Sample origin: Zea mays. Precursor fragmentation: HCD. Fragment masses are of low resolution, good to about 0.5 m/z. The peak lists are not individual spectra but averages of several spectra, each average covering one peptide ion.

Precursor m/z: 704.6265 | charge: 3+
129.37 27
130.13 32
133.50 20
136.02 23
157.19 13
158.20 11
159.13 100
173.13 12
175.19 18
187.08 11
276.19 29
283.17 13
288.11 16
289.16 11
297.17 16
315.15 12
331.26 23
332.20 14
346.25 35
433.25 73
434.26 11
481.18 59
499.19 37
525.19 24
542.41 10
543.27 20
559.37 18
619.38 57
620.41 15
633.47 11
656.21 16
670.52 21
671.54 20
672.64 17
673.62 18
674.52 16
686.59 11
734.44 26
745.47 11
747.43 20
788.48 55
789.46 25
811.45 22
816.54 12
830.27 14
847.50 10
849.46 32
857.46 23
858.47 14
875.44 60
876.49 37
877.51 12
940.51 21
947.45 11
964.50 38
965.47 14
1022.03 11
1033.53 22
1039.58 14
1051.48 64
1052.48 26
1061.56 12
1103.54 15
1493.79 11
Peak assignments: [(159.13, "W immonium"), (433.25, "y5"), (1051.48, "y10"), (875.44, "b8"), (619.38, "y6"), (788.48, "b7"), (964.50, "y9"), (876.49, "b8 M+1"), (346.25, "y4"), (849.46, "y8"), (734.44, "y7"), (1052.48, "y10 M+1"), (789.46, "b7 M+1"), (857.46, "b8-H2O"), (747.43, "b13^2+"), (175.19, "y1"), (559.37, "b5"), (620.41, "y6 M+1"), (965.47, "y9 M+1"), (157.19, "y1-H2O"), (173.13, "a2"), (1061.56, "b9"), (434.26, "y5 M+1"), (947.45, "y9-NH3 or y17-H2O^2+"), (1493.79, "b13"), (542.41, "b5-NH3"), (847.50, "a8")]
Top candidate: SLRSDNDSWSDDDWSGGGR
Chance of being right: 0.99
Modifications: none; Elemental formula: C85H122N28O36; Share of listed intensity explained: 54%